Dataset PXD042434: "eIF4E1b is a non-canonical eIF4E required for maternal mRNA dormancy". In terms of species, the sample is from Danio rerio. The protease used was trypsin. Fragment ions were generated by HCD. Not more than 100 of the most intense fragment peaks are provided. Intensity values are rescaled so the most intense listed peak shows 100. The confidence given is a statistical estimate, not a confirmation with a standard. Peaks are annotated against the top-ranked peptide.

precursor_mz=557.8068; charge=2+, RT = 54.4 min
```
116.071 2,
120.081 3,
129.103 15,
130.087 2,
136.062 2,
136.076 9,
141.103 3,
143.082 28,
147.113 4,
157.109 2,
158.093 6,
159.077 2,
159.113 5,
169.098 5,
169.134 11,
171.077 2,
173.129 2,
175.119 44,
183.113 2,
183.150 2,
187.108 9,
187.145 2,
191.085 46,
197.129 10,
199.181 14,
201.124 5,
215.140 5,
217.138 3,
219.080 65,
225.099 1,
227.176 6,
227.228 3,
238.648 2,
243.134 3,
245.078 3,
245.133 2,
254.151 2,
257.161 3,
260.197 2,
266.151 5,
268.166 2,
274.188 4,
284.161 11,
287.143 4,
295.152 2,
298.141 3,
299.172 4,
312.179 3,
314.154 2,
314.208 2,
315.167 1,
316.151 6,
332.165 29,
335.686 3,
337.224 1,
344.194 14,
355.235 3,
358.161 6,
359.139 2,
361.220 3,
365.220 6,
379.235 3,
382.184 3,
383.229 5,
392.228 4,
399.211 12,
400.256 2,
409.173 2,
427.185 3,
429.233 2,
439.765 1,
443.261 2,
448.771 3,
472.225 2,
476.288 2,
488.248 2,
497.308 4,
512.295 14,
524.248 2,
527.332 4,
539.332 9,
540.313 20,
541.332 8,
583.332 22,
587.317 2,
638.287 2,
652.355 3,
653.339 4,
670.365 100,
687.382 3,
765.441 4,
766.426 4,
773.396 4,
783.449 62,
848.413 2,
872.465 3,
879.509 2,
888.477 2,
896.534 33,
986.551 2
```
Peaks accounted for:
- 175.119: y1
- 312.179: y2
- 399.211: y3
- 512.295: y4
- 583.332: y5
- 670.365: y6
- 335.686: y6 2+
- 783.449: y7
- 392.228: y7 2+
- 896.534: y8
- 448.771: y8 2+
- 219.080: b2
- 332.165: b3
- 157.109: y1-H2O
- 158.093: y1-NH3
- 295.152: y2-NH3
- 382.184: y3-NH3
- 652.355: y6-H2O
- 653.339: y6-NH3
- 765.441: y7-H2O
- 766.426: y7-NH3
- 879.509: y8-NH3
- 439.765: y8-H2O 2+
- 314.154: b3-H2O
- 191.085: a2
- 159.077: internal SA
- 173.129: internal LS-CO
- 183.113: internal LS-H2O
- 199.181: internal LL-CO
- 201.124: internal LS
- 217.138: internal ML-CO
- 225.099: internal SH
- 227.176: internal LL
- 245.133: internal ML
- 314.208: internal LLS
Best hit: SMLLSAISHR
Conf.: confident, 99%
Also possible: none in contention
Modified residues: none
Calculated monoisotopic mass: 1113.5965 Da
Mass error: +2.3 ppm
Intensity explained: 63%
Bonds covered: 8 of 9
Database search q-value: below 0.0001
Protein: ATP-binding cassette sub-family F member 2 (abcf2a, F1QZ64)
Location: 122-131
Protein's organism: Danio rerio
Neutral mass: 1113.599 Da
Stretches of unproven order: S1-M2